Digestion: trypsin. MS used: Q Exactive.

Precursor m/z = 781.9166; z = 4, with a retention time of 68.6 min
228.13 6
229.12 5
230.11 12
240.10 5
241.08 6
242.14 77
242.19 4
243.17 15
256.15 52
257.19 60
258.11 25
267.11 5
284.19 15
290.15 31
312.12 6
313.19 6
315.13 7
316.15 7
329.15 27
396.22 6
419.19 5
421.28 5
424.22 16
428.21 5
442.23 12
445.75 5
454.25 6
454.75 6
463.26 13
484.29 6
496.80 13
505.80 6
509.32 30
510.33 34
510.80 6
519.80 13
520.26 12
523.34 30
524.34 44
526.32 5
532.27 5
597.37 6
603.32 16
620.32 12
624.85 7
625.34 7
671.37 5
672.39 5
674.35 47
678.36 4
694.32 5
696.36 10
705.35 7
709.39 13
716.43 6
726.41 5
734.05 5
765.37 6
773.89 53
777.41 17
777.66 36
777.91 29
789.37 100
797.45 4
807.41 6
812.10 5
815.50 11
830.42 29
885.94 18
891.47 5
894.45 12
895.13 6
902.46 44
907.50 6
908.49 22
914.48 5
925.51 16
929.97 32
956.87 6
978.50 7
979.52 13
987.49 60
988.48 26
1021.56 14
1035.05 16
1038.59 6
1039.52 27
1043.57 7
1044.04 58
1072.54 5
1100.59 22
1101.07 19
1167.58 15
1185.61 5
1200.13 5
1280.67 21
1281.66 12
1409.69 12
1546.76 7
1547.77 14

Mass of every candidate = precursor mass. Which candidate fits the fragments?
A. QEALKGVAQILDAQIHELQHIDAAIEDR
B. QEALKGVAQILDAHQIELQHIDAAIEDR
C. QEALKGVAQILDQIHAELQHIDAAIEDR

A - QEALKGVAQILDAQIHELQHIDAAIEDR.

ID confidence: very high
Explained peaks:
| m/z | ion |
|---|---|
| 290.15 | y2 |
| 419.19 | y3 |
| 532.27 | y4 |
| 603.32 | y5 |
| 674.35 | y6 |
| 789.37 | y7 |
| 902.46 | y8 |
| 1039.52 | y9 |
| 520.26 | y9²⁺ |
| 1167.58 | y10 |
| 1280.67 | y11 |
| 1409.69 | y12 |
| 705.35 | y12²⁺ |
| 1546.76 | y13 |
| 773.89 | y13²⁺ |
| 830.42 | y14²⁺ |
| 894.45 | y15²⁺ |
| 929.97 | y16²⁺ |
| 620.32 | y16³⁺ |
| 987.49 | y17²⁺ |
| 1044.04 | y18²⁺ |
| 696.36 | y18³⁺ |
| 1100.59 | y19²⁺ |
| 734.05 | y19³⁺ |
| 1200.13 | y21²⁺ |
| 895.13 | y24³⁺ |
| 258.11 | b2 |
| 329.15 | b3 |
| 442.23 | b4 |
| 726.41 | b7 |
| 797.45 | b8 |
| 925.51 | b9 |
| 463.26 | b9²⁺ |
| 1038.59 | b10 |
| 519.80 | b10²⁺ |
| 979.52 | b18²⁺ |
| 1043.57 | b19²⁺ |
| 765.37 | y13-NH3²⁺ |
| 885.94 | y15-NH3²⁺ |
| 978.50 | y17-H2O²⁺ |
| 240.10 | b2-H2O |
| 241.08 | b2-NH3 |
| 312.12 | b3-NH3 |
| 424.22 | b4-H2O |
| 709.39 | b7-NH3 |
| 907.50 | b9-H2O |
| 908.49 | b9-NH3 |
| 454.25 | b9-H2O²⁺ |
| 454.75 | b9-NH3²⁺ |
| 1021.56 | b10-NH3 |
| 510.80 | b10-H2O²⁺ |
| 624.85 | b12-H2O²⁺ |
| 625.34 | b12-NH3²⁺ |
| 914.48 | b17-NH3²⁺ |
| 1035.05 | b19-NH3²⁺ |
| 230.11 | a2 |
| 777.41 | parent-H2O⁴⁺ |
| 777.66 | parent-NH3⁴⁺ |
| 228.13 | GVA internal |
| 229.12 | LD internal |
| 242.19 | LK internal |
| 267.11 | HE internal |
| 313.19 | AQI internal |
| 315.13 | DAQ internal |
| 428.21 | LDAQ internal |
| 777.91 | parent-NH3⁴⁺ 13C |